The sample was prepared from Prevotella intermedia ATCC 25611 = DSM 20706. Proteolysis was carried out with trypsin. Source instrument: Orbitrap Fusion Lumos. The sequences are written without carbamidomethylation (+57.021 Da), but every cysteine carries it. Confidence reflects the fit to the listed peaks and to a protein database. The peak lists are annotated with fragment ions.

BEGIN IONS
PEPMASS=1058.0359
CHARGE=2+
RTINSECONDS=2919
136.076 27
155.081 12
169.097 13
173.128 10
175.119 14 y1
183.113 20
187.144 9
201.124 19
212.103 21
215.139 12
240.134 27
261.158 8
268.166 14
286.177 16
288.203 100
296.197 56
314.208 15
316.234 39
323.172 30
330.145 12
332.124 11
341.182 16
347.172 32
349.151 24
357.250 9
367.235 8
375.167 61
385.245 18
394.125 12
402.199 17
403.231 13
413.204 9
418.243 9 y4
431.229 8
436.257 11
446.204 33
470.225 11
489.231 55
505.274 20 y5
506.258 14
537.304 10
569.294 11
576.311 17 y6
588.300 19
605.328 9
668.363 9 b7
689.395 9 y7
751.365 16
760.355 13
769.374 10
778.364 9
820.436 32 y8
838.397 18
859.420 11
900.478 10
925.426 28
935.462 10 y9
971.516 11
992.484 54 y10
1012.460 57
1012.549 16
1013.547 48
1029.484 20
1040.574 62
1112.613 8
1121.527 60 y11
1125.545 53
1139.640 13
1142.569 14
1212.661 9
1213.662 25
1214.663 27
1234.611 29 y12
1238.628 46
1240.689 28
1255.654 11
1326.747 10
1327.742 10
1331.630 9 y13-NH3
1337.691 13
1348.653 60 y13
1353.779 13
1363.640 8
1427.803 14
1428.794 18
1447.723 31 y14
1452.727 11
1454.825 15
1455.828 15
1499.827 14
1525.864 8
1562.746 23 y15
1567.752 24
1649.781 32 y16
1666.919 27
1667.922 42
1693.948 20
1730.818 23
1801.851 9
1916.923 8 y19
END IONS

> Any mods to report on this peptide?
No, there is none to report.

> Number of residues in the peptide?
21 residues.

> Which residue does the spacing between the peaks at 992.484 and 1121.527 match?
Here the gap is 129.043, a match for glutamate (E) with its residue mass of 129.043.

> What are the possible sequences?
VVGPLSDVNLEGDMLASGSVR
ID confidence: probable

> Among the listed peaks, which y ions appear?
y1, y4, y5, y6, y7, y8, y9, y10, y11, y12, y13, y14, y15, y16 and y19.

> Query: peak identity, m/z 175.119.
The ion observed at m/z 175.119 is y1. It represents the last residue (R), charge 1+.

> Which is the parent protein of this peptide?
DUF490 domain-containing protein (CTM58_12605, A0A2M8TRI5), residues 973 to 993 (shared; other genes: 13).